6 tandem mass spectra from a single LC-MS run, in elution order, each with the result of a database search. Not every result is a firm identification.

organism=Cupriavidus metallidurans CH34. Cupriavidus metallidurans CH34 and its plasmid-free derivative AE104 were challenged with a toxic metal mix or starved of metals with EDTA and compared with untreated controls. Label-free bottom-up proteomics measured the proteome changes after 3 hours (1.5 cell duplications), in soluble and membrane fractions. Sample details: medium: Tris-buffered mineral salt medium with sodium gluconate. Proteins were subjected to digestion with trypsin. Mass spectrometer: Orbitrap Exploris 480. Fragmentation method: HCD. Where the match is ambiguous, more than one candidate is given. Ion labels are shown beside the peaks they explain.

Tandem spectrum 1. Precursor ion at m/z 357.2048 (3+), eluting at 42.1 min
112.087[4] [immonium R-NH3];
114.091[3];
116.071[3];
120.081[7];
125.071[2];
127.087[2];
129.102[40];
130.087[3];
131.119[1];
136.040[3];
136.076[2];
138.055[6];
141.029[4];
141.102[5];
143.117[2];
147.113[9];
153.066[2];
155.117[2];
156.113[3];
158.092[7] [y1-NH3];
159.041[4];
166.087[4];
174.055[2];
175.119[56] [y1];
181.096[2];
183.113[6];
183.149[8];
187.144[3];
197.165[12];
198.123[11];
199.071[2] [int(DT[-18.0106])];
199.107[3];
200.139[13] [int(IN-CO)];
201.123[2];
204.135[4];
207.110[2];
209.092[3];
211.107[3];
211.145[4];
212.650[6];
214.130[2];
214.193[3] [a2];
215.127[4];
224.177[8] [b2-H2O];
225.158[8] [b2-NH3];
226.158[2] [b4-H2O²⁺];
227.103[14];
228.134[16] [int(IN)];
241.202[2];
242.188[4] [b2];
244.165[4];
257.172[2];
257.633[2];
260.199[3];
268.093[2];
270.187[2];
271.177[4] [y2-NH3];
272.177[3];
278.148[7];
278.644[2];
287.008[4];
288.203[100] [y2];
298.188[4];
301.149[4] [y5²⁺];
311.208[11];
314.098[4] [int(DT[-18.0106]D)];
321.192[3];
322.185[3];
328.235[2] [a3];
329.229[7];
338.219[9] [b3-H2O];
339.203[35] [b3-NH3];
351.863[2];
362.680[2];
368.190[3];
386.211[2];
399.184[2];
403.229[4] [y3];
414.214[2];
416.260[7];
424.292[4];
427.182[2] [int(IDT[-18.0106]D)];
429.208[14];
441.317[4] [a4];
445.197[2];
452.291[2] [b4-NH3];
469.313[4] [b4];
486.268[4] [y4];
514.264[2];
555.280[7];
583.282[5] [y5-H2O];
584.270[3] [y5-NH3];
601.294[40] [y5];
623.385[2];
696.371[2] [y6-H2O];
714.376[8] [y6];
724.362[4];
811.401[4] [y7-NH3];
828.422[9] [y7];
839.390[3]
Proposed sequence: KINIDT[-18.0106]DIR - 0.65; alternatively KINID[-18.0106]TDIR - 0.25
The doubt is over which residue is modified.

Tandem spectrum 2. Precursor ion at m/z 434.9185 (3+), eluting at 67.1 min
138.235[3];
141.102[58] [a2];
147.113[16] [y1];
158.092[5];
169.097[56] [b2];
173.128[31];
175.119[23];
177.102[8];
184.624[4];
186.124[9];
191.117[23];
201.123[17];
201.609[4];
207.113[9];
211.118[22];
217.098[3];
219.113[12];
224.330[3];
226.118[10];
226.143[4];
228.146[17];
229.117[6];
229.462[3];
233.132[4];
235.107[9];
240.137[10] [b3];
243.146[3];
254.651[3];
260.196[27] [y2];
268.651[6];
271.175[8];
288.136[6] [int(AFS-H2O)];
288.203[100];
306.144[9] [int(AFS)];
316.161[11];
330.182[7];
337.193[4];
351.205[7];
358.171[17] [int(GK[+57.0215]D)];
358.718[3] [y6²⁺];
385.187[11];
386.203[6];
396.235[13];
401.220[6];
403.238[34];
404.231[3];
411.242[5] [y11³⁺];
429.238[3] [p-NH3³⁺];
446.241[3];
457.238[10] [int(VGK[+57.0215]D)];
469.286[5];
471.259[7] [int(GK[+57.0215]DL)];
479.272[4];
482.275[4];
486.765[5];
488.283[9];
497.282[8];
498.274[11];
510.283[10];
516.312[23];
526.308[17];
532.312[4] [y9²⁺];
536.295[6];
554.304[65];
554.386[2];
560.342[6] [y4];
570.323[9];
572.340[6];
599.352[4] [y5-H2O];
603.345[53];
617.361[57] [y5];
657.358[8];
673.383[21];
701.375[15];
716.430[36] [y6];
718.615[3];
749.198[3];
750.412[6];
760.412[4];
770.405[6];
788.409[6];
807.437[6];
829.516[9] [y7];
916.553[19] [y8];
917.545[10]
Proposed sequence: APAFSLVGK[+57.0215]DLK - 0.70

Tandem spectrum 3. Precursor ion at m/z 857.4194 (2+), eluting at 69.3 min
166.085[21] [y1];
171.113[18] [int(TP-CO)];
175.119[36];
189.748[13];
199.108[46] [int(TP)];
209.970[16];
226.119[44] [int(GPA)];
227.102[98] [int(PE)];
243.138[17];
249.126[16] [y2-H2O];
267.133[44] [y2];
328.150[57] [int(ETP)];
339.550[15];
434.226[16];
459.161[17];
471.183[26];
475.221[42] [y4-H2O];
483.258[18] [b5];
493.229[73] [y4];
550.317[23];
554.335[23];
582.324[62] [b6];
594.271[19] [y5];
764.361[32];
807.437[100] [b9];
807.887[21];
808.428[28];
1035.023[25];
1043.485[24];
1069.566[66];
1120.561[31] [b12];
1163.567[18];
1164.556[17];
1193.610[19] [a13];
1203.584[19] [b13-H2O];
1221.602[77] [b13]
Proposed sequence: KGPAEVPGAPSETPETF - 0.90
Elemental formula: C76H116N18O27
Error: -0.9 ppm
Protein: Two-component transcriptional regulator, winged helix family (ompR, Q1LM00)
Position in protein: 124-140
Residues whose order the peaks leave open: K1-E5, P7-A9, P10-E12, P14-E15

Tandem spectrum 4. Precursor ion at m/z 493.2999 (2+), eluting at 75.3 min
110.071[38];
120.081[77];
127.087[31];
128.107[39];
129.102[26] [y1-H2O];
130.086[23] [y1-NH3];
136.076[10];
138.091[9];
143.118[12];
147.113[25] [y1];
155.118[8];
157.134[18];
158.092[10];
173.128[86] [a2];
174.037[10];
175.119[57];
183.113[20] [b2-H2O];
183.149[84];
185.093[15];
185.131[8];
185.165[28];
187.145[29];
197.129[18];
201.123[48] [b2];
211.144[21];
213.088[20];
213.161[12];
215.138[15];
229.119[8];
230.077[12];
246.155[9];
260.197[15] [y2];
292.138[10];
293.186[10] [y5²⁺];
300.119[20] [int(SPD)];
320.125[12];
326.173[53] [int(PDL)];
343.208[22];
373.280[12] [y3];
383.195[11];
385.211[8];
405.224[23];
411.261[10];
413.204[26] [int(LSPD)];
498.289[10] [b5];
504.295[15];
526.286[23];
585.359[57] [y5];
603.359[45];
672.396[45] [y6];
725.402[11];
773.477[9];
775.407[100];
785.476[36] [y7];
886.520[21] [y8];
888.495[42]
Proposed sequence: VTLSPDLIK - 0.99
Elemental formula: C45H80N10O14
Error: -0.3 ppm
Protein: ABC transporter, periplasmic substrate-binding protein (Rmet_1211, Q1LP29)
Position in protein: 308-316
Residues whose order the peaks leave open: none

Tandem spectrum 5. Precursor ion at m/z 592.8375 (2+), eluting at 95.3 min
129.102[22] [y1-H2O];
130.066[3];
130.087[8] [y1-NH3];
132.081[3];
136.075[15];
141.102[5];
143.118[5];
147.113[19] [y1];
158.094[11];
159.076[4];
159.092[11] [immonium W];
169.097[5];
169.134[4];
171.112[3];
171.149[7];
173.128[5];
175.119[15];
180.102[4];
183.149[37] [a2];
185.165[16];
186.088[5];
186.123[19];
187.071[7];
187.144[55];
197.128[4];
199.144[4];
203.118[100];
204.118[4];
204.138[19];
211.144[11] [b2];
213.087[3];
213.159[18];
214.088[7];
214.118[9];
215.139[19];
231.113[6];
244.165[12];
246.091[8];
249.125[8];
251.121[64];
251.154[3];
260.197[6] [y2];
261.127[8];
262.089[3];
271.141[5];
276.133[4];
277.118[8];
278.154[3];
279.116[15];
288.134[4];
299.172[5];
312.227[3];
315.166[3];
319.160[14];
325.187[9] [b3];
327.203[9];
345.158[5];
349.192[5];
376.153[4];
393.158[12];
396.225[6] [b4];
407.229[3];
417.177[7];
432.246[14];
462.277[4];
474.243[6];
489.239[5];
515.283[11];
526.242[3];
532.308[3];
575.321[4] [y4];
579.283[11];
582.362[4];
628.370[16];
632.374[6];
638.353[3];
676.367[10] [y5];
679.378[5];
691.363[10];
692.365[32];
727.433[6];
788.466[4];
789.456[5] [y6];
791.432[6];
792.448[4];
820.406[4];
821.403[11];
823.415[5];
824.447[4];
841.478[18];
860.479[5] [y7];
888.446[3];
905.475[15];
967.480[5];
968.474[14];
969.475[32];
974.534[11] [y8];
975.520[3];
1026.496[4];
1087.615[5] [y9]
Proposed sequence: PLNAITWEIK - 0.90
Elemental formula: C56H89N13O15
Error: +0.3 ppm
Protein: Extracellular solute-binding, family 5 ABC-type transporter protein (Rmet_2496, Q1LKF3)
Position in protein: 94-103
Residues whose order the peaks leave open: W7-E8

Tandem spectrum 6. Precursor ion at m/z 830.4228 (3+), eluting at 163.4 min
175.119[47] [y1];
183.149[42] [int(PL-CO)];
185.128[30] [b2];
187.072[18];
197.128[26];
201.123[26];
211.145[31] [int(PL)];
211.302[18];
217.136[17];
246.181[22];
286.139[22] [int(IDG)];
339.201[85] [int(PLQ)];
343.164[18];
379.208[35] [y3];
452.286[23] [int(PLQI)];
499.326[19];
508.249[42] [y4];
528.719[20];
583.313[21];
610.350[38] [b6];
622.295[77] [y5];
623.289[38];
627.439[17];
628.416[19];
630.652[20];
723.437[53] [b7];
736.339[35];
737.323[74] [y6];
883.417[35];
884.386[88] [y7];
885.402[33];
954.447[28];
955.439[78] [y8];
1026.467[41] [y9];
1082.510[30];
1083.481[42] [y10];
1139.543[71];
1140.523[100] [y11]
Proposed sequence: IASPLQIMIDGPLGGAAFN[+0.9840]NEFGR - 0.65; alternatively IASPLQIMIDGPLGGAAFNN[+0.9840]EFGR - 0.30
The doubt is over which residue is modified.
Protein: Phosphoribosylformylglycinamidine synthase (purL, Q1LM77)
Position in protein: 385-408